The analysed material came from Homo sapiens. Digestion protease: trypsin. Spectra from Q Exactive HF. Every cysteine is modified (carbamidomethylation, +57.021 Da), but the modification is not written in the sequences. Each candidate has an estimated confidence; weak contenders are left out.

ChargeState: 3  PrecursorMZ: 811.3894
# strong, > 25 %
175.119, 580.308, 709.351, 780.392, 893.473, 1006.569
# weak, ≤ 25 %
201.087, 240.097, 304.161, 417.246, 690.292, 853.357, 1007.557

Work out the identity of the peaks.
[(175.119, "y1+ +R"), (304.161, "y2+ +E"), (417.246, "y3+ +L"), (580.308, "y4+ +Y"), (709.351, "y5+ +E"), (780.392, "y6+ +A"), (893.473, "y7+ +L"), (1006.569, "y8+ +L"), (690.292, "b6+"), (853.357, "b7+ +Y"), (201.087, "int(AE)")]

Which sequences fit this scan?
VGSEWMYSSAAEQLLAEYLER - 99%